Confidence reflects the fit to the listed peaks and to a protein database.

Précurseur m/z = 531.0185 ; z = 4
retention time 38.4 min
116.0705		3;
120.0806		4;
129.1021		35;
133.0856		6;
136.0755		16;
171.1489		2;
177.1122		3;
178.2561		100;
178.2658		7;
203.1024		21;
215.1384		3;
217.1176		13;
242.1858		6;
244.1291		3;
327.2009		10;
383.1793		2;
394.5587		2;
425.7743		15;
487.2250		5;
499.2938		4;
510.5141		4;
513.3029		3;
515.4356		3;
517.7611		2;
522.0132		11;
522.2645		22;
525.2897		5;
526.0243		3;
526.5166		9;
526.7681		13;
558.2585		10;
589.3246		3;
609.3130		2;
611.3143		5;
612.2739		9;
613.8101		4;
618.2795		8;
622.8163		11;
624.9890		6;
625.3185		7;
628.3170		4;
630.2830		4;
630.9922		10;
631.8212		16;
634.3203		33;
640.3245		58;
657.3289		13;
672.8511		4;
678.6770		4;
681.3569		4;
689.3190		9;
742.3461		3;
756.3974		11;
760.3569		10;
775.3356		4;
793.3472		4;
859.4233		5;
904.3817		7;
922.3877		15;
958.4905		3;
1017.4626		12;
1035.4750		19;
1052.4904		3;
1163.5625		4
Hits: {"EQRESYELKVVAADRGSPS": 0.99}
Molecular formula: C89H145N27O33 | Error: -2.3 ppm | Explained intensity: 41% | From protein: Protocadherin-1 (PCDH1, Q08174) | Location: 573-591 | Measured neutral mass: 2120.045 Da | Residues whose order the peaks leave open: E1-S5, D14-G16, P18-S19
Fragment matches: {"203.1024": "y2 +PS", "618.2795": "y6", "689.3190": "y7 +A", "760.3569": "y8 +A", "859.4233": "y9 +V", "958.4905": "y10 +V", "630.2830": "b5", "793.3472": "b6 +Y", "922.3877": "b7 +E", "1035.4750": "b8 +L", "1163.5625": "b9 +K", "631.8212": "b10^2 +V", "681.3569": "b11^2 +V", "611.3143": "b16^3", "640.3245": "b17^3 +S", "742.3461": "y8-H2O", "612.2739": "b5-H2O", "775.3356": "b6-H2O", "904.3817": "b7-H2O", "1017.4626": "b8-H2O", "622.8163": "b10-H2O^2", "526.5166": "prec-H2O^4", "526.7681": "prec-NH3^4", "242.1858": "LK internal", "136.0755": "immonium Y"}

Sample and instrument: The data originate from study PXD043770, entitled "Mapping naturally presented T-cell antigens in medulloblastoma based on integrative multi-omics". Origin (species): Homo sapiens. Recorded for this sample: material: brain tumor tissue; clinical group: medulloblastoma; extract: HLA class II immunoprecipitation (Tü39 and L243). The peptides went into the measurement without being digested by a protease. Spectra were acquired by HCD fragmentation; the instrument was Orbitrap Fusion Lumos.